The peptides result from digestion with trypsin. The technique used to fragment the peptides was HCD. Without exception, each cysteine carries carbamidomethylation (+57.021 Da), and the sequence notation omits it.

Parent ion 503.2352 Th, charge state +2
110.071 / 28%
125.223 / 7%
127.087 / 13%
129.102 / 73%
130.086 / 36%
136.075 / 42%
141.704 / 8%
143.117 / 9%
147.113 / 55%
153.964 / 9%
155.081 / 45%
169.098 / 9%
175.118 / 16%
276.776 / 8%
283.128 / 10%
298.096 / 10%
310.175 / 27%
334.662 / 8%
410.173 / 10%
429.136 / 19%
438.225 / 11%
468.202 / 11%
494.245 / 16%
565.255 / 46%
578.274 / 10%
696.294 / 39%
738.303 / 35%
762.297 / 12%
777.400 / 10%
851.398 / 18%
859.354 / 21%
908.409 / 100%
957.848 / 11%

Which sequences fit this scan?
1. PGLCHMYK [near certain, 99%]

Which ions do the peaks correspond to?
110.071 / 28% imm. H
125.223 / 7% none
127.087 / 13% a2
129.102 / 73% y1-H2O
130.086 / 36% y1-NH3
136.075 / 42% imm. Y
141.704 / 8% none
143.117 / 9% none
147.113 / 55% y1
153.964 / 9% none
155.081 / 45% b2
169.098 / 9% none
175.118 / 16% none
276.776 / 8% none
283.128 / 10% b5²⁺
298.096 / 10% internal CH
310.175 / 27% y2
334.662 / 8% none
410.173 / 10% none
429.136 / 19% internal CHM
438.225 / 11% none
468.202 / 11% internal GLCH
494.245 / 16% none
565.255 / 46% b5
578.274 / 10% y4
696.294 / 39% b6
738.303 / 35% y5
762.297 / 12% none
777.400 / 10% none
851.398 / 18% none
859.354 / 21% b7
908.409 / 100% y7
957.848 / 11% none

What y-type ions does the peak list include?
y1, y2, y4, y5 and y7.

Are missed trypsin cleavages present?
It has none.

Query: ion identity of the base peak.
m/z 908.409 corresponds to y7, i.e. the last 7 residues (GLCHMYK), charge 1+.